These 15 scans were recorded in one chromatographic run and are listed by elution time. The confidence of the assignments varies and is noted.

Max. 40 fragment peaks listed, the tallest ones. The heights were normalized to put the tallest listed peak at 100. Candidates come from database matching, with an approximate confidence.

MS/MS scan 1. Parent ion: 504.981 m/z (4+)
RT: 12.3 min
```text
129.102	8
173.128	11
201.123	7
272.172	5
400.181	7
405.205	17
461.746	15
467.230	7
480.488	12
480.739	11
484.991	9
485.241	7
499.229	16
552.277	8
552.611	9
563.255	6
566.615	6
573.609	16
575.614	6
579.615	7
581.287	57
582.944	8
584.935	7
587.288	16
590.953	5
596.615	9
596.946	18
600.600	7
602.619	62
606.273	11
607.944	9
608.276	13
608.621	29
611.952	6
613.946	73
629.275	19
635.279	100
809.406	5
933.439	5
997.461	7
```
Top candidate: ISENPRRS(+79.97)PTHEM(+15.99)NPR
Posterior probability: 55%
Labelled peaks: 272.17 y2, 400.18 y6++, 997.46 y8, 499.23 y8++, 563.26 y13+++, 606.27 y14+++, 635.28 y15+++, 201.12 b2, 467.23 y8-CH4SO++, 461.75 b8-H3PO4++, 173.13 a2, 480.49 precursor-H3PO4++++, 480.74 precursor-H3PO4++++ iso1

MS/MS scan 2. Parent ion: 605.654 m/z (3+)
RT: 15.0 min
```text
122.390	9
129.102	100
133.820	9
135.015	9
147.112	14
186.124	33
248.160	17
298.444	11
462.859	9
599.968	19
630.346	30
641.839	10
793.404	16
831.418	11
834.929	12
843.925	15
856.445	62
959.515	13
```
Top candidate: KTEAATTAGKPEPN(+0.98)AVTK
Posterior probability: 85%
PTMs: deamidation on N14
Theoretical neutral mass: 1813.9422 Da
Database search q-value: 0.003
Labelled peaks: 147.11 y1, 248.16 y2, 630.35 y6, 856.45 y8, 793.40 y16++, 843.93 y17++, 831.42 b9, 959.52 b10, 641.84 b13++, 834.93 b17++, 129.10 y1-H2O, 599.97 precursor-NH3+++, 186.12 GK internal

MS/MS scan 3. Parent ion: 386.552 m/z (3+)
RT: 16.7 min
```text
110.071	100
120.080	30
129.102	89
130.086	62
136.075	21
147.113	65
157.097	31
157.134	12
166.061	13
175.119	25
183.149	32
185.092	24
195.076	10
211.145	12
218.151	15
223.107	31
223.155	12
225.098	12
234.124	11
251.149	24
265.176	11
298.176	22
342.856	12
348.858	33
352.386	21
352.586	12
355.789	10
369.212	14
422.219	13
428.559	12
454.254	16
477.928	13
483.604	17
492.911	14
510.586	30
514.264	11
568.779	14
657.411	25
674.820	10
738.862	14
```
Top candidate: IHSREKPYK
Posterior probability: 35%
Labelled peaks: 147.11 y1, 454.25 y7++, 348.86 y8+++, 251.15 b2, 129.10 y1-H2O, 130.09 y1-NH3, 514.26 y8-NH3++, 223.16 a2, 110.07 immonium H, 136.08 immonium Y

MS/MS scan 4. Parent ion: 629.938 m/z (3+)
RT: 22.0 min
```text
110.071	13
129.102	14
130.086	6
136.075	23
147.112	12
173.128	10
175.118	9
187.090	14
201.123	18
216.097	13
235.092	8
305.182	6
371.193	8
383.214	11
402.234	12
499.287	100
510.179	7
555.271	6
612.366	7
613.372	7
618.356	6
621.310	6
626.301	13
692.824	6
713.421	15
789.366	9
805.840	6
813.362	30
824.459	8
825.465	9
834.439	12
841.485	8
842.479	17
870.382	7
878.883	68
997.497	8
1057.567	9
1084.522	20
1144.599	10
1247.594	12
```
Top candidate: MMN(-17.03)GSHYSYSESRVEK
Posterior probability: 70%
Labelled peaks: 147.11 y1, 618.36 y5, 834.44 y7, 997.50 y8, 1084.52 y9, 1247.59 y10, 692.82 y11++, 813.36 y14++, 878.88 y15++, 129.10 y1-H2O, 130.09 y1-NH3, 870.38 y15-NH3++, 235.09 a2, 110.07 immonium H, 136.08 immonium Y

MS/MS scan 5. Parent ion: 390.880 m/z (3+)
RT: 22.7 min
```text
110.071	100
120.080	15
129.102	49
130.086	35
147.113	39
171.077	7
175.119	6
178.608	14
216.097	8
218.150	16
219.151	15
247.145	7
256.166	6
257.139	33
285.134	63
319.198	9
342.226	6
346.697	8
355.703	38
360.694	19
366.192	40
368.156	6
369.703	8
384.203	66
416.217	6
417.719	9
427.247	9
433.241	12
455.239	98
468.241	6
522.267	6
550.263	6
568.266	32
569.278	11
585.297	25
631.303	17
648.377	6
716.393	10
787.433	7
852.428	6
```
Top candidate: HFVALST(-18.01)NTAK
Posterior probability: 55%
Other possibilities: HFVALS(-18.01)TNTAK, probability 35%
These differ only in where the modification sits.
Labelled peaks, taking the likeliest candidate: 147.11 y1, 218.15 y2, 319.20 y3, 433.24 y4, 716.39 y7, 787.43 y8, 285.13 b2, 384.20 b3, 455.24 b4, 369.70 b7++, 852.43 b8, 129.10 y1-H2O, 130.09 y1-NH3, 416.22 y4-NH3, 585.30 y6-H2O, 366.19 b3-H2O, 360.69 b7-H2O++, 417.72 b8-H2O++, 468.24 b9-H2O++, 257.14 a2, 427.25 a4, 171.08 ST(-18.01) internal, 216.10 NT internal, 219.15 FV-CO internal, 247.15 FV internal, 110.07 immonium H, 120.08 immonium F

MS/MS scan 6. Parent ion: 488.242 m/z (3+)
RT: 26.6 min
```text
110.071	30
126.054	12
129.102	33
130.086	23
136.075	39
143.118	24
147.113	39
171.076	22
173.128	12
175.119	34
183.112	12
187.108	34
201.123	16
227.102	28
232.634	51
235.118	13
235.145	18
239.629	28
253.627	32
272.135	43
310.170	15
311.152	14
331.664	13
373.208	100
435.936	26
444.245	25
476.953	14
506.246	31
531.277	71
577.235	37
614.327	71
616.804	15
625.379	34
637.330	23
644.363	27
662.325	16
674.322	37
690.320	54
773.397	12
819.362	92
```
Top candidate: ES(-18.01)PSHGLELSAPEK
Posterior probability: 30%
Other possibilities: ESPS(-18.01)HGLELSAPEK, probability 30%; E(-18.01)SPSHGLELSAPEK, probability 20%; ESPSHGLE(-18.01)LSAPEK, probability 5%
These differ only in where the modification sits.
Labelled peaks, taking the likeliest candidate: 147.11 y1, 373.21 y3, 187.11 y3++, 444.25 y4, 531.28 y5, 644.36 y6, 773.40 y7, 577.24 b6, 690.32 b7, 819.36 b8, 129.10 y1-H2O, 130.09 y1-NH3, 171.08 a2, 662.33 a7, 173.13 LS-CO internal, 183.11 LS-H2O internal, 201.12 LS internal, 227.10 PE internal, 110.07 immonium H

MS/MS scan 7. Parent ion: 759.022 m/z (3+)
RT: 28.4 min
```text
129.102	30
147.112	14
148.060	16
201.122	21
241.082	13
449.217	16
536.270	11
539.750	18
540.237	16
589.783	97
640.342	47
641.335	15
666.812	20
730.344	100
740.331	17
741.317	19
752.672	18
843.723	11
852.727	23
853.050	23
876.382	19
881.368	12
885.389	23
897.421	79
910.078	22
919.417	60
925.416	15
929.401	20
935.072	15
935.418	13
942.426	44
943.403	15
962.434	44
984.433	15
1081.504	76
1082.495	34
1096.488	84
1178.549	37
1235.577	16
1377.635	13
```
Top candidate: GRGWGQQDGPGPPSPC(+57.02)PSPSPR isolated at M+1
Posterior probability: 90%
PTMs: carbamidomethylation on C16
Theoretical neutral mass: 2273.0396 Da
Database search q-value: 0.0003
Labelled peaks: 640.34 y6, 897.42 y8, 449.22 y8++, 1081.50 y10, 1178.55 y11, 589.78 y11++, 1235.58 y12, 666.81 y13++, 885.39 b8, 942.43 b9, 1096.49 b11, 1377.64 b14, 539.75 b11-H2O++, 540.24 b11-NH3++, 752.67 precursor-H2O+++

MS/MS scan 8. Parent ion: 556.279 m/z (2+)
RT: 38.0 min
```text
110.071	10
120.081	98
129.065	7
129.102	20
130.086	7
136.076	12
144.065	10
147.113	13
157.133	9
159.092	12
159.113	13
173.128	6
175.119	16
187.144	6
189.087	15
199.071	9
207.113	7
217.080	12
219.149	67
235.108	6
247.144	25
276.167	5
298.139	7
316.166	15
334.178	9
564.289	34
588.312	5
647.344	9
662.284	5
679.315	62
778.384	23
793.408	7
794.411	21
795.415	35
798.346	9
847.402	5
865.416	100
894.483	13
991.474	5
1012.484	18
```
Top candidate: VFSVN(+0.98)NFQR
Posterior probability: 95%
PTMs: deamidation on N5
Theoretical neutral mass: 1110.5458 Da
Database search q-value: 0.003
Labelled peaks: 175.12 y1, 564.29 y4, 679.32 y5, 778.38 y6, 865.42 y7, 1012.48 y8, 247.14 b2, 334.18 b3, 662.28 y5-NH3, 847.40 y7-H2O, 316.17 b3-H2O, 219.15 a2, 207.11 FS-CO internal, 235.11 FS internal, 120.08 immonium F

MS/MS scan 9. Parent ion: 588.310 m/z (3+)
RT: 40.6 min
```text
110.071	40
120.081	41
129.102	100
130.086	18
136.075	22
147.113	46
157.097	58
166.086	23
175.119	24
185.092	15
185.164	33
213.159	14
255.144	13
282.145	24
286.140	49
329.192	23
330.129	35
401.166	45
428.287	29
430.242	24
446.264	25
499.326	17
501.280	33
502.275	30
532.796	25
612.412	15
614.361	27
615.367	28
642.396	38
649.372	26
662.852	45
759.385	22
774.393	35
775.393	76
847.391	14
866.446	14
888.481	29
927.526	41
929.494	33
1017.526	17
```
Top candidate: AAS(-18.01)AGVPYHGEVPVSLAR
Posterior probability: 35%
Labelled peaks: 175.12 y1, 446.26 y4, 642.40 y6, 927.53 y9, 532.80 y10++, 662.85 y12++, 759.39 b16++, 286.14 GEV internal, 110.07 immonium H, 136.08 immonium Y

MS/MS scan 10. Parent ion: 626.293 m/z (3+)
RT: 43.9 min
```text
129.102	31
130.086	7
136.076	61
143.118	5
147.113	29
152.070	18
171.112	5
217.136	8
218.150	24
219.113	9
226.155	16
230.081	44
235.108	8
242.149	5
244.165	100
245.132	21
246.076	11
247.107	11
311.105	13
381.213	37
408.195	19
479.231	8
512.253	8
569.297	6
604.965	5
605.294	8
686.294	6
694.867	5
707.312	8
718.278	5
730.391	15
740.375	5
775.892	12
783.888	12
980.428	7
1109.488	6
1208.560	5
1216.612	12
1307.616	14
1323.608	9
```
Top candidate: YM(+31.99)AC(+57.02)C(+57.02)LLYRGDVVPK
Posterior probability: 40%
Labelled peaks: 147.11 y1, 244.17 y2, 740.38 y12++, 775.89 y13++, 129.10 y1-H2O, 130.09 y1-NH3, 226.16 y2-H2O, 136.08 immonium Y

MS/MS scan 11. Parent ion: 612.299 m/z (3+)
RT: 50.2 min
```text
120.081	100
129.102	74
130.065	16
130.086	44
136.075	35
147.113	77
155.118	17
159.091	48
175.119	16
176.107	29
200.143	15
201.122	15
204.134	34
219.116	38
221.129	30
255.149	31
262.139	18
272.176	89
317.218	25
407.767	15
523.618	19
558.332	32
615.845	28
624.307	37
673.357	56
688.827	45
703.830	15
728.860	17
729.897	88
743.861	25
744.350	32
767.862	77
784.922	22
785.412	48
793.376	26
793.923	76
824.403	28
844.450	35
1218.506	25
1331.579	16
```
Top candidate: WIGAMEDQLRSDDLGK isolated at M+1
Posterior probability: 90%
PTMs: none
Theoretical neutral mass: 1832.8727 Da
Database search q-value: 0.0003
Labelled peaks: 147.11 y1, 204.13 y2, 317.22 y3, 703.83 y12++, 767.86 y14++, 824.40 y15++, 129.10 y1-H2O, 130.09 y1-NH3, 272.18 a2, 159.09 immonium W

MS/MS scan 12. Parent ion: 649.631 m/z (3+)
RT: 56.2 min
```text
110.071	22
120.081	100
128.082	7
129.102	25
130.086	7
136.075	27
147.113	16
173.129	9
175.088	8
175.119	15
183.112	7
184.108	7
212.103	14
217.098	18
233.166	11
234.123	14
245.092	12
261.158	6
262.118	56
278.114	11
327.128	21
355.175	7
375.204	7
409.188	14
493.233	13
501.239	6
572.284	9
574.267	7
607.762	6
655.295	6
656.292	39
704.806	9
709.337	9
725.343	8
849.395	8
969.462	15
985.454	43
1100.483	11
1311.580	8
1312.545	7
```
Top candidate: FNFLNPNDP(+15.99)YHAYYR
Posterior probability: 65%
Other possibilities: FNFLNPNDPYH(+15.99)AYYR, probability 10%
These differ only in where the modification sits.
Labelled peaks, taking the likeliest candidate: 175.12 y1, 572.28 y4, 709.34 y5, 355.18 y5++, 985.45 y7, 493.23 y7++, 1100.48 y8, 607.76 y9++, 1311.58 y10, 656.29 y10++, 262.12 b2, 409.19 b3, 704.81 y11-NH3++, 245.09 b2-NH3, 234.12 a2, 184.11 NP-CO internal, 212.10 NP internal, 233.17 FL-CO internal, 261.16 FL internal, 327.13 PND internal, 375.20 NFL internal, 110.07 immonium H, 120.08 immonium F, 136.08 immonium Y

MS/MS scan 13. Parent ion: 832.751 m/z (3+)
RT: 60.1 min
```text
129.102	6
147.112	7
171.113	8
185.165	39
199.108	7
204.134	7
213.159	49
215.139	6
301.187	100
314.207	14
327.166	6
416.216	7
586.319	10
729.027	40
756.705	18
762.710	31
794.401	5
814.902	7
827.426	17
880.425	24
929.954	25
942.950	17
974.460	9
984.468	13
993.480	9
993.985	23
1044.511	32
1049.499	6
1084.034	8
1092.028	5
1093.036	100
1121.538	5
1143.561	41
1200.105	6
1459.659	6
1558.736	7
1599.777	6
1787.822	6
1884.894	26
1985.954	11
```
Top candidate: VLTP(+15.99)T(-18.01)QVMNRPSSISWDGLDPGK
Posterior probability: 40%
Labelled peaks: 147.11 y1, 204.13 y2, 301.19 y3, 416.22 y4, 586.32 y6, 974.46 y9, 814.90 y15++, 880.43 y16++, 929.95 y17++, 993.99 y18++, 1092.03 y20++, 213.16 b2, 314.21 b3, 129.10 y1-H2O, 185.17 a2, 171.11 GL internal, 215.14 LT internal

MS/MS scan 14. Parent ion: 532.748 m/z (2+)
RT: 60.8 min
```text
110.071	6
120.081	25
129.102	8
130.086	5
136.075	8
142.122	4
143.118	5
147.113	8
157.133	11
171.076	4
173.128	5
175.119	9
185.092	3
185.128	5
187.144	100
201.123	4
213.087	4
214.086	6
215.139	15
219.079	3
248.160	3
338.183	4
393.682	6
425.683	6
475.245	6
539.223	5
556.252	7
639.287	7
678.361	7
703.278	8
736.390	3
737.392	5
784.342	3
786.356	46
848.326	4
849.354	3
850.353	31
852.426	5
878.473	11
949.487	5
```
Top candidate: TIFM(+15.99)W(+31.99)YR
Posterior probability: 90%
PTMs: oxidation on M4 and dioxidation on W5
Theoretical neutral mass: 1063.4797 Da
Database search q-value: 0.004
Labelled peaks: 175.12 y1, 338.18 y2, 556.25 y3, 703.28 y4, 850.35 y5, 425.68 y5++, 215.14 b2, 539.22 y3-NH3, 639.29 y4-CH4SO, 786.36 y5-CH4SO, 393.68 y5-CH4SO++, 187.14 a2, 120.08 immonium F, 136.08 immonium Y

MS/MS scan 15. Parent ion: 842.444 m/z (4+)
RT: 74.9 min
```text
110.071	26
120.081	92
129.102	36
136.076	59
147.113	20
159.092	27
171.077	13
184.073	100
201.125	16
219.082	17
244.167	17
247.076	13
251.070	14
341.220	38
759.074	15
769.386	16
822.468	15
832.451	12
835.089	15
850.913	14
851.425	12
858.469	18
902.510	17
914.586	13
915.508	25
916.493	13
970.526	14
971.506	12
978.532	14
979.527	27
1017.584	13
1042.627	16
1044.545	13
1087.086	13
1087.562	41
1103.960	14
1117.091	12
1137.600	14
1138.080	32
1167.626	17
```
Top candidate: VAM(+15.99)IDETRNSLYQYFLSYLQSLLLFPPK isolated at M+1
Posterior probability: 60%
Labelled peaks: 147.11 y1, 244.17 y2, 341.22 y3, 914.59 y8, 1042.63 y9, 769.39 b13++, 850.91 b14++, 129.10 y1-H2O, 970.53 y16-NH3++, 120.08 immonium F, 136.08 immonium Y

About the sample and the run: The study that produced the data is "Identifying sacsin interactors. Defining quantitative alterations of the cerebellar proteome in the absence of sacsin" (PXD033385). The study covers Homo sapiens and Mus musculus. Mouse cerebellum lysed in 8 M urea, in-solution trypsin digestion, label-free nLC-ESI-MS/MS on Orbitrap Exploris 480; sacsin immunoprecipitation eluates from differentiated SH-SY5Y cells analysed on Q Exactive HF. Recorded for this sample: strain: C57BL/6; material: cerebellum; genotype: wild type; extract: whole tissue lysate (8 M urea); method: Orbitrap Exploris 480. Protease: trypsin. Note that fragmentation was by HCD.